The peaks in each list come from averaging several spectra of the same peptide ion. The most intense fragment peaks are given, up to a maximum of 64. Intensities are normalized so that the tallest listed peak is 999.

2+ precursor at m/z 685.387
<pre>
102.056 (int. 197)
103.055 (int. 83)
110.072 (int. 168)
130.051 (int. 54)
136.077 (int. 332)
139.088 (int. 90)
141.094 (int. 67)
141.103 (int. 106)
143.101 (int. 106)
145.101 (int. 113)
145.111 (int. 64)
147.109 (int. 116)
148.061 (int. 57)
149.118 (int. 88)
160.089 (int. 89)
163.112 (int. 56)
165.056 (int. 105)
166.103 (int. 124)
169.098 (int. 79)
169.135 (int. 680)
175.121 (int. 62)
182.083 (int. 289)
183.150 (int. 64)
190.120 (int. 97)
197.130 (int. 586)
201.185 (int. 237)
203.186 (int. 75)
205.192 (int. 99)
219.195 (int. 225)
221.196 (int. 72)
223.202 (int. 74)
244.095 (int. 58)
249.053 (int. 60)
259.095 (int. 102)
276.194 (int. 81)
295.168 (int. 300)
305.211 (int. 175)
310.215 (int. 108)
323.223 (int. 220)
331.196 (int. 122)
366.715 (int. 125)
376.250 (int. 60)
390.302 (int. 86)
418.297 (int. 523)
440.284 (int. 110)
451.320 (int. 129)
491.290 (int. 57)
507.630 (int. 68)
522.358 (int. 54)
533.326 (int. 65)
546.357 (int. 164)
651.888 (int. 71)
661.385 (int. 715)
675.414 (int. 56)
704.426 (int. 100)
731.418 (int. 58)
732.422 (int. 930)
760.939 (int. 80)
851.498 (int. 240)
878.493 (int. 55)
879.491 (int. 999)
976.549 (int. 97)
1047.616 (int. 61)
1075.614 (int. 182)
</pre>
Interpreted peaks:
879.491 b5
732.422 b4
661.385 b3
169.135 internal PV-CO
197.130 internal PV
418.297 b1
136.077 imm. Y
295.168 y2
182.083 y1
851.498 a5
1075.614 b7
305.211 whole tag
546.357 b2
310.215 internal PVL
704.426 a4
976.549 b6
390.302 a1
1047.616 a7
244.095 internal QD
491.290 y4
ID: (itraq8)-LQDAFPVLY (prob. 0.99)
Modifications: an iTRAQ 8-plex tag on the N-terminus | Formula: C59[13C]7H100N13[15N]O17 | Calculated monoisotopic mass: 1368.7596 Da | Share of listed intensity explained: 61% | Bonds covered: 8 of 8 | Protein's organism: Escherichia coli

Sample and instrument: Organism: Escherichia coli. Method used for fragmentation: HCD.